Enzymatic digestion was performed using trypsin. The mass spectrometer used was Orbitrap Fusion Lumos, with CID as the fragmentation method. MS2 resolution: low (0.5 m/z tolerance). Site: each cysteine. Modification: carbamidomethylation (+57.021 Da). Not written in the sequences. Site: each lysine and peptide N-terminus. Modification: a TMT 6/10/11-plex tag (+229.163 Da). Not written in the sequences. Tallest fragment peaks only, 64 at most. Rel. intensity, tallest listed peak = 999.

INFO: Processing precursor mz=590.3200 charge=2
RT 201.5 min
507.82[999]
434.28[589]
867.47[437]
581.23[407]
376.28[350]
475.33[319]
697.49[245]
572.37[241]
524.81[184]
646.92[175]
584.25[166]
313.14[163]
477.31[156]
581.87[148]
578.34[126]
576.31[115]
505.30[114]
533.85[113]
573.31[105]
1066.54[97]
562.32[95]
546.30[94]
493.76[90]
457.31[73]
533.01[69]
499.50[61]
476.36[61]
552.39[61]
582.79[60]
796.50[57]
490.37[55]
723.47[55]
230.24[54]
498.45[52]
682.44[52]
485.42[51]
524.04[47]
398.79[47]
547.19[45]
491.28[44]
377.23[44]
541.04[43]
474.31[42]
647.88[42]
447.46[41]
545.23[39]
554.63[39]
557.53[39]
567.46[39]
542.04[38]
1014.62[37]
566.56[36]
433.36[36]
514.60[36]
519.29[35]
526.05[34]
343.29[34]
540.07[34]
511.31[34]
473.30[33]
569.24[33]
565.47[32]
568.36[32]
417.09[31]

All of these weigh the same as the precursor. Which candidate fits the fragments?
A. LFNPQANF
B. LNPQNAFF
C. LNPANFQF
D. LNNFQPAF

B
Matched b and y ion counts: 4 for A, 10 for B, 5 for C and 4 for D.

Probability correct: 99%
Assignments: 313.14 y2, 343.29 b1, 457.31 b2, 581.23 p-H2O²⁺, 682.44 b4, 723.47 y6, 796.50 b5, 867.47 b6, 1014.62 b7